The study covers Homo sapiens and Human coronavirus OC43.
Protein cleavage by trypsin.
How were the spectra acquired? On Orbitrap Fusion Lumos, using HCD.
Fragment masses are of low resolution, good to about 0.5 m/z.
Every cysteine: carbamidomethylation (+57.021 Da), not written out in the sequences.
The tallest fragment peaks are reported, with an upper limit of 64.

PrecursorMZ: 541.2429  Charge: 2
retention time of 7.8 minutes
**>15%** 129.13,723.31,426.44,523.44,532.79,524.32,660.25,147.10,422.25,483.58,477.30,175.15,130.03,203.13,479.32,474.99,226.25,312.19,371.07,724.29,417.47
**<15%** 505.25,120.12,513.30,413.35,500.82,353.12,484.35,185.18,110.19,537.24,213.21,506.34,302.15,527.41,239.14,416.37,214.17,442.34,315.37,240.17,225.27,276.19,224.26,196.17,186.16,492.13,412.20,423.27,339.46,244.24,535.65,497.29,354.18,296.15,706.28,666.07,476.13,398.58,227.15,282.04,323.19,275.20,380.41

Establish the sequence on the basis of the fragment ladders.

The neutral mass calculated from the precursor m/z 541.2429 and charge 2+ is 1080.471 Da.

y ladder from the C-terminus, baseline water + proton = 19.018:
y1 147.10: +128.08 = K/Q
y2 275.20: +128.10 = K/Q
y3 422.25: +147.05 = F
y4 537.24: +114.99 = D
y? 723.31: +186.07 = a gap, perhaps W, or A + D, or E + G, or S + V
From the final y ion to the full peptide (MH+): 358.17 = a gap, not read here

b series, N-terminal end first, starting from the mass of a proton (1.007):
b? 416.37: +415.36 = a gap, not read here
b? 660.25: +243.88 = a gap, perhaps D + E, or F + P, or L/I + M, or M(+15.99) + P
From the end of the b ladder to the whole peptide (MH+, less water): 403.22 = a gap, not read here

From b 416.37, y 723.31 and the neutral mass: 57.19 = G
From b 416.37, y 537.24 and the neutral mass: 128.88 = E

Combined: (358.17 Da)GEDF(K/Q)(K/Q). These steps give only the mass of each gap.

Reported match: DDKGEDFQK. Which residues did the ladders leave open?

DDK accounts for the 358.17 gap (calc. 358.149).
Its calculated mass is 1080.472 Da, and the precursor gives 1080.471.

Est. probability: 0.99
What each peak is: imm F 120.12; y1-H2O 129.13; y1 147.10; a2 203.13; y2 275.20; b4 416.37; y3 422.25; y3 iso1 423.27; y7²⁺ 426.44; y8²⁺ 483.58; y4 537.24; b6 660.25; y6 723.31; y6 iso1 724.29